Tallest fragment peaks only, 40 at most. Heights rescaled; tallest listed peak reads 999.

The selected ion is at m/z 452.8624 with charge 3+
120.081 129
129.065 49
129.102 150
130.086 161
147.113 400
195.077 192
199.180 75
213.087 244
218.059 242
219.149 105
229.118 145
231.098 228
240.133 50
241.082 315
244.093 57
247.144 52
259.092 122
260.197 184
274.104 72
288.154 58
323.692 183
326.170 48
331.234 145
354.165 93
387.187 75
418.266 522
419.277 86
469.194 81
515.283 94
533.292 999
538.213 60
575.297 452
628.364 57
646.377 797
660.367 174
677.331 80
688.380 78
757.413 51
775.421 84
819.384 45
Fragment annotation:
120.081 F immonium
129.102 y1-H2O
130.086 y1-NH3
147.113 y1
819.384 y6
Top hit: MDQYFHQMEK (60%)
Measured neutral mass: 1355.565 Da
Probably co-isolated: EELDSALK, charge 2, m/z 452.73; its peaks: b2 259.092, y2 260.197, y3 331.234, y4 418.266, y5 533.292, y6 646.377, y7 775.421

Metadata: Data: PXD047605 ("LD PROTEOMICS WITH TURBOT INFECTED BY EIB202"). Sample: Scophthalmus maximus. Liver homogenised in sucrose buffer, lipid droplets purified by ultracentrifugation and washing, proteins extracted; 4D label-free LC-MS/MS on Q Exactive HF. Experimental condition: material: liver lipid droplets; time: 48 hours post-injection; treatment: PBS injection (control). Cleavage enzyme: trypsin. Which instrument and fragmentation? Q Exactive HF and HCD.